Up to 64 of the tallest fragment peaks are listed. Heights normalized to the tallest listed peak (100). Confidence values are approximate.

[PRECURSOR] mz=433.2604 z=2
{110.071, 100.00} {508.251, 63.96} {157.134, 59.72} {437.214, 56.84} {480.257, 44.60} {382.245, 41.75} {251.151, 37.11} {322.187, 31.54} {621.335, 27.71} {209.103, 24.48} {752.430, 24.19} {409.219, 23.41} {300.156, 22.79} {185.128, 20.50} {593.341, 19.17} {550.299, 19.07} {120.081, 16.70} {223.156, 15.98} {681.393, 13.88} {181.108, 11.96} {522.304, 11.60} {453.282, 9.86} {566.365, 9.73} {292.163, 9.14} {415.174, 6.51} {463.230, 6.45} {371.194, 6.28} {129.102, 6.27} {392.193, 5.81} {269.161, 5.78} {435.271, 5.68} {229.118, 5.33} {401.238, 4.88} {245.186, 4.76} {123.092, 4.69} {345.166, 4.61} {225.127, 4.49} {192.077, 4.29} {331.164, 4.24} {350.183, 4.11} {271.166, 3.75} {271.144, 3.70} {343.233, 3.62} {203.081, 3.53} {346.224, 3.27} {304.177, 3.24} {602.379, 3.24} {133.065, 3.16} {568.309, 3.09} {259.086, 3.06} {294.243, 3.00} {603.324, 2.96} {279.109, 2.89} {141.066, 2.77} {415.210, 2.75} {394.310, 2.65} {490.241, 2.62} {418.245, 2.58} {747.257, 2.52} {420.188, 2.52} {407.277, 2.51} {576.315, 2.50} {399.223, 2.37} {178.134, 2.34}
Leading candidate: IADLAHLL (confident, 99%)
Precursor mass error: -0.8 ppm | Share of listed intensity explained: 53%
Assigned peaks:
- 245.186: y2+
- 382.245: y3+
- 453.282: y4+
- 566.365: y5+
- 681.393: y6+
- 752.430: y7+
- 185.128: b2+
- 300.156: b3+
- 621.335: b6+
- 435.271: y4-H2O+
- 603.324: b6-H2O+
- 157.134: a2+
- 593.341: a6+
- 322.187: int. LAH
- 371.194: int. ADLA
- 437.214: int. DLAH
- 110.071: imm H

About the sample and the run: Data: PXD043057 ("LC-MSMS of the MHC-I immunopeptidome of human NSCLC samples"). In terms of species, the sample is from Homo sapiens. The sample: material: lung tumor tissue; clinical group: non-small cell lung carcinoma; extract: MHC class I immunoprecipitation (W6/32), eluted peptides. The samples were not digested with a protease. The instrument was orbitrap.